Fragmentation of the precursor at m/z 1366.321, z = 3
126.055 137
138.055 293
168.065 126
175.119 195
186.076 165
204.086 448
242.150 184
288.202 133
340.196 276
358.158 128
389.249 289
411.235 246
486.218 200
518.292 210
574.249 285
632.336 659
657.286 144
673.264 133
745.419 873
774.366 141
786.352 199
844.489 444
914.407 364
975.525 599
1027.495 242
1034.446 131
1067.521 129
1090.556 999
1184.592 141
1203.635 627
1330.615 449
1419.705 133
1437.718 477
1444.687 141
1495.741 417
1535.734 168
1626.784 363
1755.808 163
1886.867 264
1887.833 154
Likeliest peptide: LQDEIDEALPNKAPPTYDTVMEMEYLDMVLNETLR
Estimated probability: 99%
Mods: none
Monoisotopic mass: 4095.9367 Da
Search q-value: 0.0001
From protein: Cytochrome P450 3A11 (Cyp3a11, Q64459)
Residues: 332-366
Protein's organism: Mus musculus
Order not shown by the fragments: L1-Q2, D3-E4, I5-A8, P10-A13, P14-V20, E24-Y25
Explained peaks: 175.119 [y(1)+]; 242.150 [b(2)+]; 288.202 [y(2)+]; 340.196 [internal PNK]; 358.158 [internal DEI]; 389.249 [y(3)+]; 411.235 [internal PNKA]; 486.218 [b(4)+]; 518.292 [y(4)+]; 574.249 [internal PPTYD]; 632.336 [y(5)+]; 745.419 [y(6)+]; 844.489 [y(7)+]; 914.407 [b(8)+]; 975.525 [y(8)+]; 1027.495 [b(9)+]; 1090.556 [y(9)+]; 1203.635 [y(10)+]; 1330.615 [y(22)++]; 1419.705 [b(13)-H2O+]; 1437.718 [b(13)+]; 1495.741 [y(12)+]; 1535.734 [y(26)++]; 1626.784 [y(13)+]; 1755.808 [y(14)+]; 1886.867 [y(15)+]

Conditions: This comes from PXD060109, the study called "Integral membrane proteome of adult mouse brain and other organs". Organism: Mus musculus. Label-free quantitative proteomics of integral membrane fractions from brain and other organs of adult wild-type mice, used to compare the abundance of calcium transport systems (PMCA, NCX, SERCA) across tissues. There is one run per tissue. Experimental condition: genotype: wild type; material: intestine; extract: integral membrane fraction (carbonate-extracted); time: adult. Digestion: trypsin.